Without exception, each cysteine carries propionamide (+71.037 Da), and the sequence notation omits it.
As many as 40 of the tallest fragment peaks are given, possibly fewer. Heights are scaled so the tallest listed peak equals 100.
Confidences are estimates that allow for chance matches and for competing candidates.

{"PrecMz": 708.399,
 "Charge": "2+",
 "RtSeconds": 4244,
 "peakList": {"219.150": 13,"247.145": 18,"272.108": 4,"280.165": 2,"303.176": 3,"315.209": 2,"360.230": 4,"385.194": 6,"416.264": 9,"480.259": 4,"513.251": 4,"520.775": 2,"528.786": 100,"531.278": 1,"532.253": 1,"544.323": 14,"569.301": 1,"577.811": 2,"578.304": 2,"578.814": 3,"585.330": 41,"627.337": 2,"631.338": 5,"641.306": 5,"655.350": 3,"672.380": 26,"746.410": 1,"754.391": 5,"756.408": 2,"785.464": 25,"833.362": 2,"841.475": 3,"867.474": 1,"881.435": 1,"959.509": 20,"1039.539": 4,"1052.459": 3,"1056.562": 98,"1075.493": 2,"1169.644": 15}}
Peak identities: 219.150 -> a2; 247.145 -> b2; 272.108 -> internal-PC; 303.176 -> y2; 360.230 -> b3; 385.194 -> internal-LPC; 416.264 -> y3; 480.259 -> y7²⁺; 513.251 -> internal-PCIQ; 528.786 -> y8²⁺; 544.323 -> y4; 585.330 -> y9²⁺; 631.338 -> b5; 641.306 -> internal-PCIQQ; 655.350 -> y5-NH3; 672.380 -> y5; 754.391 -> internal-PCIQQI; 785.464 -> y6; 959.509 -> y7; 1039.539 -> y8-NH3; 1056.562 -> y8; 1169.644 -> y9
Peptide call: FVLPCIQQIQR (99%)
Formula: C64H106N18O16S; Calculated monoisotopic mass: 1414.7755 Da; Share of listed intensity explained: 92%; Backbone bonds with an ion: 8 of 10; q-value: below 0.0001; Order taken from the database: F1-V2, Q10-R11

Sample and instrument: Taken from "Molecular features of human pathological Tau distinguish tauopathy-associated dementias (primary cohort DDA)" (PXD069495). The sample was prepared from Homo sapiens. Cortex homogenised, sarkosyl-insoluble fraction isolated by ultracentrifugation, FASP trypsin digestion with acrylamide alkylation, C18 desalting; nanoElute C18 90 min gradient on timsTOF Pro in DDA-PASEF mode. Recorded for this sample: material: cerebral cortex; clinical group: chronic traumatic encephalopathy; extract: sarkosyl-insoluble fraction. Protein cleavage by trypsin. Which instrument? timsTOF Pro.